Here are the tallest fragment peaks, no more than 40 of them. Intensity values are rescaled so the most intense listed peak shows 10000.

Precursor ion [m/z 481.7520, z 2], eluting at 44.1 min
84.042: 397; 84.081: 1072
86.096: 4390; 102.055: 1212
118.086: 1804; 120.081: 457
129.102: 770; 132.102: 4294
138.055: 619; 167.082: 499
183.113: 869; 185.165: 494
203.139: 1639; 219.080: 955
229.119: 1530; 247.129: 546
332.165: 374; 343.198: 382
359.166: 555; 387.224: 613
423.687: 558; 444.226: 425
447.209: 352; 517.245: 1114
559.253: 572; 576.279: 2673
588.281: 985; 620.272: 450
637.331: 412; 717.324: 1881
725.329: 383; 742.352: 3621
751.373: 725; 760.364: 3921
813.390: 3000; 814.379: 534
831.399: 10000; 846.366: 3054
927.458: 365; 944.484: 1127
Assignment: KAFNDPSAL
Posterior probability: 0.90
Elemental formula: C43H67N11O14
Precursor error: +2.6 ppm
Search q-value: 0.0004
From protein: Zinc finger protein 317 (ZNF317, Q96PQ6)
Species: Homo sapiens
Fragment assignments: b8 = 831.399, imm L/I = 86.096, y1 = 132.102, b7 = 760.364, b7-H2O = 742.352, b8-H2O = 813.390, b5 = 576.279, y2 = 203.139, imm K-NH3 = 84.081, b2-NH3 = 183.113, y4 = 387.224, b5-NH3 = 559.253, b8-NH3 = 814.379, imm F = 120.081, b4-NH3 = 444.226
Probably mixed in: AM(+15.99)LGQAEEV [z=2] - y1 = 118.086, b2 = 219.080, y2 = 247.129, b3 = 332.165, y4 = 447.209, b5 = 517.245, b6 = 588.281, b7 = 717.324, b8 = 846.366

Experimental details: Source species: Homo sapiens. Experimental condition: run type: fraction series; strain: SK-N-MC expressing HLA-A*02:01; material: cells; health: Ewing sarcoma; treatment: untreated; extract: HLA class I peptides (bb7.2 immunoprecipitation); fraction: 5. Measurement was carried out with no protease digestion. Note that the instrument was Orbitrap Fusion.